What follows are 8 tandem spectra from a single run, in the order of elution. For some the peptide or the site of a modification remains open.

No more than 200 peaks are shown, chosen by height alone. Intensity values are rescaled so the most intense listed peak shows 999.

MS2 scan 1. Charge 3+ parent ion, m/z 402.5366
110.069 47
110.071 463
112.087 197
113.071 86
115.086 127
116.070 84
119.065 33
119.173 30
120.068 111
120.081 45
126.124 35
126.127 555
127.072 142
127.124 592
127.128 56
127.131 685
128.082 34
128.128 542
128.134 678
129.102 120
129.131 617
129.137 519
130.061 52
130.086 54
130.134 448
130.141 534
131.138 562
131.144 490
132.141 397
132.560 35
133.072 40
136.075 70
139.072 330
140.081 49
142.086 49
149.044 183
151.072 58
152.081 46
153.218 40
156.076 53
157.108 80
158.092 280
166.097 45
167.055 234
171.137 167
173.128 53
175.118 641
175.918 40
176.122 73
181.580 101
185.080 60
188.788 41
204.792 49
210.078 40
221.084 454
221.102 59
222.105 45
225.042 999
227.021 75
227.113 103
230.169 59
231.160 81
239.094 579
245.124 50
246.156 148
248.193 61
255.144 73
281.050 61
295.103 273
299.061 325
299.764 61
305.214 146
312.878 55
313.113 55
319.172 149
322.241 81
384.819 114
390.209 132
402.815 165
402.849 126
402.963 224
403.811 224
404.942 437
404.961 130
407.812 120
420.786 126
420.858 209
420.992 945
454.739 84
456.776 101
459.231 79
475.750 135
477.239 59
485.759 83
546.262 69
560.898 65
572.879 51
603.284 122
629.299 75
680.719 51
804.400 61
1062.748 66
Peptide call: [+304.2071]-RTS[+79.9663]SAGSR
Assignment confidence: 55%
Runners-up: [+304.2071]-RTSS[+79.9663]AGSR - 20%; [+304.2071]-RT[+79.9663]SSAGSR - 10%
Peak identities for the first candidate: {"175.118": "y1", "319.172": "y3", "390.209": "y4", "477.239": "y5", "231.160": "b1^2", "157.108": "y1-18", "158.092": "y1-17", "245.124": "y2-17", "459.231": "y5-18", "546.262": "y6-98", "112.087": "immonium R-17", "305.214": "tag ion", "126.124": "tag reporter", "126.127": "tag reporter", "127.124": "tag reporter", "127.128": "tag reporter", "127.131": "tag reporter", "128.128": "tag reporter", "128.134": "tag reporter", "129.131": "tag reporter", "129.137": "tag reporter", "130.134": "tag reporter", "130.141": "tag reporter", "131.138": "tag reporter", "131.144": "tag reporter", "132.141": "tag reporter", "176.122": "y1 isotope"}

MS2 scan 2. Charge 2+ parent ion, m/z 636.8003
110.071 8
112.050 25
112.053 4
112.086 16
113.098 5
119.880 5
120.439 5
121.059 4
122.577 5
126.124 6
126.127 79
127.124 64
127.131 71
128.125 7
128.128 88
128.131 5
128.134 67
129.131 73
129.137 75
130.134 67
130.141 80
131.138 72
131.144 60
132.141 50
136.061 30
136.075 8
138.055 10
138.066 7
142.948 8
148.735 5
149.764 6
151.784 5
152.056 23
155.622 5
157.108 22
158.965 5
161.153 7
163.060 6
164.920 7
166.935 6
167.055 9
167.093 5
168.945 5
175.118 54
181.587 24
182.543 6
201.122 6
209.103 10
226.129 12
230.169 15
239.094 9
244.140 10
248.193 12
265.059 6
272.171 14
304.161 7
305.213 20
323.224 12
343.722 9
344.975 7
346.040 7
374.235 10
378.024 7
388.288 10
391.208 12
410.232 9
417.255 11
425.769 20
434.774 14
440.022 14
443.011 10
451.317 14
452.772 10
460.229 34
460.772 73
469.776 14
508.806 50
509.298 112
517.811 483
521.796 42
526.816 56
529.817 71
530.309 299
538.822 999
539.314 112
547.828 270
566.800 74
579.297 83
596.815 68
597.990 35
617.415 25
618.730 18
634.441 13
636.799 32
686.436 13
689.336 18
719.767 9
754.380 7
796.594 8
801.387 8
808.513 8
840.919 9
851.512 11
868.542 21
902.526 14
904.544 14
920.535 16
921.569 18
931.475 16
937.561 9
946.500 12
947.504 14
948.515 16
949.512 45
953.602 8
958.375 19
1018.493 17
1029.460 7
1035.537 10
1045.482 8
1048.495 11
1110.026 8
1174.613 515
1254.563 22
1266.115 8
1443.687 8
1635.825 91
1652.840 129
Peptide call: not identified

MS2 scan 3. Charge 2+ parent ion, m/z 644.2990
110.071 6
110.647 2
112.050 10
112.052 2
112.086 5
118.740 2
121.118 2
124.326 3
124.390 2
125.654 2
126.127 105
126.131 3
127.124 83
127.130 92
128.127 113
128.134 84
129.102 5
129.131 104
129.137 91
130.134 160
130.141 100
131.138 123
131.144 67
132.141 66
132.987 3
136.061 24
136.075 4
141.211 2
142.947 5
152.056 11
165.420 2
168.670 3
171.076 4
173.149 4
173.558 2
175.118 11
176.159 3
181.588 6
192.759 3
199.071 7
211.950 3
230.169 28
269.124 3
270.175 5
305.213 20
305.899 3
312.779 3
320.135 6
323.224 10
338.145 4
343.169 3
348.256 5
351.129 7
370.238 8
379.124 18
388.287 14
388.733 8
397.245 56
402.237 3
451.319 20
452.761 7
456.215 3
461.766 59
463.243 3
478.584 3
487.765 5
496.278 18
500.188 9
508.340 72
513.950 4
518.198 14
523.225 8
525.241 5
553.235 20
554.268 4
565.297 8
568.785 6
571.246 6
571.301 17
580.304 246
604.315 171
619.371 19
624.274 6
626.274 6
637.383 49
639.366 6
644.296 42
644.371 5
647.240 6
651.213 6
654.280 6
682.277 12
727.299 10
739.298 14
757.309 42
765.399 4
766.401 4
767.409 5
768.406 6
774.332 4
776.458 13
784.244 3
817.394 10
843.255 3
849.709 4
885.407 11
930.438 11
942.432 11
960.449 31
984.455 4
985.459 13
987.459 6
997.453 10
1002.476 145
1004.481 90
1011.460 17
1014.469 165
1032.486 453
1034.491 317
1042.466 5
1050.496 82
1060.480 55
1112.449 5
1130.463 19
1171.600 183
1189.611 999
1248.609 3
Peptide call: unknown

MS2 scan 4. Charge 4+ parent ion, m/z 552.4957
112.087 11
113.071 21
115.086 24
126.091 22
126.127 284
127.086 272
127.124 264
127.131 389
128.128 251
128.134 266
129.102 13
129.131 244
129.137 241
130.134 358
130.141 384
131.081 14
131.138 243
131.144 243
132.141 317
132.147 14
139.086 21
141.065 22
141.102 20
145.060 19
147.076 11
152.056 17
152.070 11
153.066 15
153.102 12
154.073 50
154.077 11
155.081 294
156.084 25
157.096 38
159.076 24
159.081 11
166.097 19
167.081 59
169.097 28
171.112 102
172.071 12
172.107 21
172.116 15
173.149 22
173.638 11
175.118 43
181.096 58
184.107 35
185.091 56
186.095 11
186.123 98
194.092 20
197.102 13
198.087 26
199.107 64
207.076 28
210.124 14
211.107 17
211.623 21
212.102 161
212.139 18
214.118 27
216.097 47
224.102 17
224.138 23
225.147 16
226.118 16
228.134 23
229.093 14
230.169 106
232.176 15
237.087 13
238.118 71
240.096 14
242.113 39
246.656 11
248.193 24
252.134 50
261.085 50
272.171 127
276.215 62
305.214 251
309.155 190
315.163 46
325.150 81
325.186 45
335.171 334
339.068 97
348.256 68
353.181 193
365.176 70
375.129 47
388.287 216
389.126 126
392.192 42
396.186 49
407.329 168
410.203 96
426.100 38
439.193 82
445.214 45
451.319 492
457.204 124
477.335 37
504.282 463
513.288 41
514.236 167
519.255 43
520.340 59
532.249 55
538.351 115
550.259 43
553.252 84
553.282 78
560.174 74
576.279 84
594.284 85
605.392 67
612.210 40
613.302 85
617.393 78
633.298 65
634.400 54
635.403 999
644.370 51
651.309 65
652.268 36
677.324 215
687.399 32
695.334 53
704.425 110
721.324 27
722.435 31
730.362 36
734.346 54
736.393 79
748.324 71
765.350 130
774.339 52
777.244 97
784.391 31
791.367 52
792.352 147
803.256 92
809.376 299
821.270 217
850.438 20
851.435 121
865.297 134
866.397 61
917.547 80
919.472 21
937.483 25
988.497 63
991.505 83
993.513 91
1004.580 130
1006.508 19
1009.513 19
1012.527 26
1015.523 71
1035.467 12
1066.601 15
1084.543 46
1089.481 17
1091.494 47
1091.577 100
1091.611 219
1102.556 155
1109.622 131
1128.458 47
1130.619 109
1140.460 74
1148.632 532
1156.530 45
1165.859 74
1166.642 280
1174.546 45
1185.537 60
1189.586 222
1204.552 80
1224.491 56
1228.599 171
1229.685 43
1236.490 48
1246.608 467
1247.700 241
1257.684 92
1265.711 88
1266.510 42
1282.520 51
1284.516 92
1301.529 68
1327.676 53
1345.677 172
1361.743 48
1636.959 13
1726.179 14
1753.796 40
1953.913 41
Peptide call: unknown

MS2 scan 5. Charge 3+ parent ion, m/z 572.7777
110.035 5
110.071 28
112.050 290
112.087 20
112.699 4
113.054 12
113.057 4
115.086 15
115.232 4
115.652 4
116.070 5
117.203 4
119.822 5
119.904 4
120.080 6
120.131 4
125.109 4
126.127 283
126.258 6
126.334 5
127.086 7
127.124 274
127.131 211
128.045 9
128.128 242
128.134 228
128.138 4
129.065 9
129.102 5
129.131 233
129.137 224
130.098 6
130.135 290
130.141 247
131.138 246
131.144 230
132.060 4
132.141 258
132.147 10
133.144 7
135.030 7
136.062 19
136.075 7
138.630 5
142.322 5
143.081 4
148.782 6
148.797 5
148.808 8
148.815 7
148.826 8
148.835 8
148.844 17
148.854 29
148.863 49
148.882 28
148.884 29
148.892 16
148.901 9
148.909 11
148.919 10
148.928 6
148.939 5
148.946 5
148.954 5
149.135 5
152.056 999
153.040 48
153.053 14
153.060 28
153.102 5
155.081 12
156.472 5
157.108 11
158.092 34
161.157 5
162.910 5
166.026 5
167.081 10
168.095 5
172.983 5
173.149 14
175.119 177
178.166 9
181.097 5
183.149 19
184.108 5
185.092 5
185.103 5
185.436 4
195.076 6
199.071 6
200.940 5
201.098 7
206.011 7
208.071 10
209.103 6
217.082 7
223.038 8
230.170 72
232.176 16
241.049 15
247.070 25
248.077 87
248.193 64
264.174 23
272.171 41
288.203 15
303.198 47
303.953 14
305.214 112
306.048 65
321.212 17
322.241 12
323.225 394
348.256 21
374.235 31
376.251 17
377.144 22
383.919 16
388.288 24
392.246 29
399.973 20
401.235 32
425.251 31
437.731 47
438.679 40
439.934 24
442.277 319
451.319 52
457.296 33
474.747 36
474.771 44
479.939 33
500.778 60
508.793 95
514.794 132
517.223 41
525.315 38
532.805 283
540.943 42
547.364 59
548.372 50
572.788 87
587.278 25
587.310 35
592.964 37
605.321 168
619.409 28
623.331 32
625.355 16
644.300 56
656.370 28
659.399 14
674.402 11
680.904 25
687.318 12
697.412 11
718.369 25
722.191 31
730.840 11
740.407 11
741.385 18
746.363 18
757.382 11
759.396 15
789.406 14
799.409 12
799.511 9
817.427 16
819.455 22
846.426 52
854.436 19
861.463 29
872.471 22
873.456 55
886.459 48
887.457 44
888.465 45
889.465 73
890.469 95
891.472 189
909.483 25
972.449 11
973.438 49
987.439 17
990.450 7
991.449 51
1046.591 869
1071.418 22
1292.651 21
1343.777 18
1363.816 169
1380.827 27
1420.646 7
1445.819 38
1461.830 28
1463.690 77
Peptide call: unidentified

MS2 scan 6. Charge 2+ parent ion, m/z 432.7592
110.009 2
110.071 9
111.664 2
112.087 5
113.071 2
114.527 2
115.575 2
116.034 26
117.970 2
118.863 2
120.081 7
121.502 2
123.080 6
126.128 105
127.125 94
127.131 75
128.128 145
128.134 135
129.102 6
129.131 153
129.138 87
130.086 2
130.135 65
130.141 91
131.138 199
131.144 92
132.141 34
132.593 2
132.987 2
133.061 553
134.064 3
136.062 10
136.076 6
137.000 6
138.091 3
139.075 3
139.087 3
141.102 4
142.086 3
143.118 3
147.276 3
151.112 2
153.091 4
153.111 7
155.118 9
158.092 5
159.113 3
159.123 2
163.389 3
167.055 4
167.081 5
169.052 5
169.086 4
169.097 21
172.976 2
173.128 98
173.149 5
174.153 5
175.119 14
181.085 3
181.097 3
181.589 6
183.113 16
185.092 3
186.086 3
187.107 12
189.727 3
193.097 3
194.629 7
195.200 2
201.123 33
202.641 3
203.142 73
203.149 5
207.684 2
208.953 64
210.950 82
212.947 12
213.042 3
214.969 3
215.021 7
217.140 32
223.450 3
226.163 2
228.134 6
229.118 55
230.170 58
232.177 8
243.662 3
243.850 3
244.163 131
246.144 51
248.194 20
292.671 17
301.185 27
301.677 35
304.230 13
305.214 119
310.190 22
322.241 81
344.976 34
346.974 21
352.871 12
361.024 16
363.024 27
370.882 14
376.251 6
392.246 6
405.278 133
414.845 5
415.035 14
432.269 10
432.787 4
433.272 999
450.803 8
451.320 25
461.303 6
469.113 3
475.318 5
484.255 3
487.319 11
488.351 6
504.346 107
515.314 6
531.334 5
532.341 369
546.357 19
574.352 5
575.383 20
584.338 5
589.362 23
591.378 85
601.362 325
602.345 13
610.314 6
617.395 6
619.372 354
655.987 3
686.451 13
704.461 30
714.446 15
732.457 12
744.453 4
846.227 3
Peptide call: unknown

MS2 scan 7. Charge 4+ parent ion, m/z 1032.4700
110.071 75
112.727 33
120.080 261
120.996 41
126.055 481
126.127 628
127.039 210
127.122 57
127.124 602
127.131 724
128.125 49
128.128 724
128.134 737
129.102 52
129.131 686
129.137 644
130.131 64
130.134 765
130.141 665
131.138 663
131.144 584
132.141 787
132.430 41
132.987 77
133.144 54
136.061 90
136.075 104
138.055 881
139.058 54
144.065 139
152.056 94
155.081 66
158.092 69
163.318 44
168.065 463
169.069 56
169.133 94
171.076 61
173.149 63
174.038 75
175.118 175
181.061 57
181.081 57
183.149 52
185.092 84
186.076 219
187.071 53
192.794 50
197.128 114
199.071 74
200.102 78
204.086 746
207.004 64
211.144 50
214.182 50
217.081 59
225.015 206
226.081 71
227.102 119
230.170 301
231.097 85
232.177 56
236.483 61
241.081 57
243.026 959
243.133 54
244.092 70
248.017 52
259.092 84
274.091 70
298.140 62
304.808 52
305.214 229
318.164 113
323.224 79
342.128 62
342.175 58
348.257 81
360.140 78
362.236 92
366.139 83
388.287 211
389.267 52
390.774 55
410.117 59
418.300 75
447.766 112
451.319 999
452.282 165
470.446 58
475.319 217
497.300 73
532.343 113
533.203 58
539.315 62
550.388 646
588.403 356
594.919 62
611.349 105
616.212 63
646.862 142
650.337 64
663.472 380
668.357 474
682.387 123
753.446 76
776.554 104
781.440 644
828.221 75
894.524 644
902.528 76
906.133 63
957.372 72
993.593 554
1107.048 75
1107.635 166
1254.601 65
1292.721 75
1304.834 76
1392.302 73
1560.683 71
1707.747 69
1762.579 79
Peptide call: no peptide assigned

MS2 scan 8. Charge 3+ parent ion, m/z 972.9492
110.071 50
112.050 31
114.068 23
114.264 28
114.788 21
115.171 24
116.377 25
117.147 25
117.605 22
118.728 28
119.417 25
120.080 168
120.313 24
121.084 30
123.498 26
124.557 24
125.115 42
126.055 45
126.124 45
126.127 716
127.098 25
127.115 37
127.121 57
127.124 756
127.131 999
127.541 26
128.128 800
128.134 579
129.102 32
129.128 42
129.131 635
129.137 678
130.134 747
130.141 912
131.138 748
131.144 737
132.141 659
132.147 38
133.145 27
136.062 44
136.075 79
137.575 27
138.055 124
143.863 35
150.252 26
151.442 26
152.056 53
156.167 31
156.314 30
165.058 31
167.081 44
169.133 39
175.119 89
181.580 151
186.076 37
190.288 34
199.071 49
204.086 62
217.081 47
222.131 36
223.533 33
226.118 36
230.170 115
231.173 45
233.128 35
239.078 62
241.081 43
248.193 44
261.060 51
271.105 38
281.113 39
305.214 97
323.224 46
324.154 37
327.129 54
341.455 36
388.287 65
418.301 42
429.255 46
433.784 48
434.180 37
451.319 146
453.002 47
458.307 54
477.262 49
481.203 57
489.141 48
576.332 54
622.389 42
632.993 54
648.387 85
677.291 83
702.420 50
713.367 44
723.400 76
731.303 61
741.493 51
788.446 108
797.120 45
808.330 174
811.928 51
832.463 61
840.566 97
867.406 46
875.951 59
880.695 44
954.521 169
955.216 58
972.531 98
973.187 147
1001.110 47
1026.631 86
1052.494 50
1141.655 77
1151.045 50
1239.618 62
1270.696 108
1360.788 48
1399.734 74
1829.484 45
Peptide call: no confident match

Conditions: Sample species: Mus musculus. Sample details: material: chondrocytes; extract: phosphopeptide enriched (Fe-NTA); fraction: 12. Protease used: trypsin. Source instrument: Orbitrap Fusion Lumos.